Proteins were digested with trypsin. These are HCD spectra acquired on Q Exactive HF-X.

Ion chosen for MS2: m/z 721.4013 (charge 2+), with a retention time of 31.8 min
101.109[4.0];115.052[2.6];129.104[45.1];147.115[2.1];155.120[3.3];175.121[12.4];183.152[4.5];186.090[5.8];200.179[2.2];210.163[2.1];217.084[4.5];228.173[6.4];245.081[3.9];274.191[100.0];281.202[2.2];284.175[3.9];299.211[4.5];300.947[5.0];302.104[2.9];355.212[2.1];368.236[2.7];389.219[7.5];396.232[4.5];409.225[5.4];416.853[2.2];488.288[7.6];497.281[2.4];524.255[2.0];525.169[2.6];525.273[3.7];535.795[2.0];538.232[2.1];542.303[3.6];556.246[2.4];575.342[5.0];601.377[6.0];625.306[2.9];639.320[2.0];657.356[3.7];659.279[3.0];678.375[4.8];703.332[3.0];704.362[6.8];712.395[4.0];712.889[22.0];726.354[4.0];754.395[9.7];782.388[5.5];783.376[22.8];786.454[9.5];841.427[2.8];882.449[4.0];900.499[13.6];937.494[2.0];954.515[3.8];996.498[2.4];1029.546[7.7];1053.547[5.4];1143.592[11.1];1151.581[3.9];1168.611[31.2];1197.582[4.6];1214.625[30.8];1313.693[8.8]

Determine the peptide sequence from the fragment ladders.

Precursor record: m/z 721.4013 | charge 2+ | neutral mass 1440.788 Da.

With water plus a proton (19.018) as the starting point, the y ladder from the C-terminus reads:
y1 175.121: +156.103 = R
y2 274.191: +99.070 = V
y3 389.219: +115.028 = D
y4 488.288: +99.069 = V
y5 601.377: +113.089 = L/I
y7 786.454: +185.077 = a gap that could be A + N, or G + Q
y8 900.499: +114.045 = N
y9 1029.546: +129.047 = E
y10 1143.592: +114.046 = N
y11 1214.625: +71.033 = A
y12 1313.693: +99.068 = V
End of the y ladder to MH+: 128.10 = K

For the b series, read from the N-terminus and start from a proton (1.007):
b2 228.173: +227.166 = a gap that could be K + V
b3 299.211: +71.038 = A
b5 542.303: +243.092 = a gap that could be D + Q, or E + N, or G + W
b? 841.427: +299.124 = an unassigned stretch
b? 954.515: +113.088 = L/I
b? 1168.611: +214.096 = a gap that could be D + V
MH+ less water exceeds the last b ion by 255.17, corresponding to a gap that could be R + V

The steps fix KVANEN(185.077 Da)LVDVR, where a mass stands for residues that they leave open. Mass does not tell L from I, so L stands for either.

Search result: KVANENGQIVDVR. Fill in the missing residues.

- GQ: calculated 185.080, observed 185.077
Calculated mass 1440.768 Da; observed 1440.788 Da.

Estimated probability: 0.99
Assignments:
  175.121 y_1+
  274.191 y_2+
  389.219 y_3+
  488.288 y_4+
  601.377 y_5+
  786.454 y_7+
  900.499 y_8+
  1029.546 y_9+
  1143.592 y_10+
  1214.625 y_11+
  1313.693 y_12+
  657.356 y_12++
  228.173 b_2+
  299.211 b_3+
  542.303 b_5+
  841.427 b_8+
  954.515 b_9+
  1168.611 b_11+
  210.163 b_2-H2O+
  281.202 b_3-H2O+
  396.232 b_4-NH3+
  525.273 b_5-NH3+
  639.320 b_6-NH3+
  937.494 b_9-NH3+
  1151.581 b_11-NH3+
  101.109 a_1+
  200.179 a_2+
  712.395 precursor-H2O++
  712.889 precursor-NH3++
  186.090 internal-AN